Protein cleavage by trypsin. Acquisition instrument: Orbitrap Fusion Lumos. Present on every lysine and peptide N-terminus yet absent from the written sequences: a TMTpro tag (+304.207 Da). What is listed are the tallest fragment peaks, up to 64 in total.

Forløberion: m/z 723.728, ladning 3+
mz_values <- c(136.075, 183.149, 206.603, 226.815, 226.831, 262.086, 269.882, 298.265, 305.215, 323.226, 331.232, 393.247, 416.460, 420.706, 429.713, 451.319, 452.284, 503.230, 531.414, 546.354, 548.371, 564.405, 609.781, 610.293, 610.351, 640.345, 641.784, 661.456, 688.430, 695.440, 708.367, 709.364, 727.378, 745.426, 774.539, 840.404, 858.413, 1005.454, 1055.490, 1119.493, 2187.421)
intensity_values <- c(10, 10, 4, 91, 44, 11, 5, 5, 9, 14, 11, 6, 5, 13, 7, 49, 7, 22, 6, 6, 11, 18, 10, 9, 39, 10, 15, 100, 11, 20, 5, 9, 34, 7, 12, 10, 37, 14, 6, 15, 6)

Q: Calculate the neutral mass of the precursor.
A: 2168.162 Da, which is the difference m/z − 1.00728 multiplied by 3.

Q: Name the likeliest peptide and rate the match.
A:
  GMFSMM[Oxidation]NYLLPLK [near certain, 99%]

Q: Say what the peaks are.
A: immonium Y 136.08, M[Oxidation]N internal 262.09, cleaved tag 305.22, y3++ 331.23, y1 451.32, y2 564.41, b3 640.35, y3 661.46, b4-H2O 709.36, b4 727.38, y4 774.54, b5-H2O 840.40, b5 858.41, b6 1005.45, b7-CH4SO 1055.49, b7 1119.49

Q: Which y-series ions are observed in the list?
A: y1, y2, y3 and y4.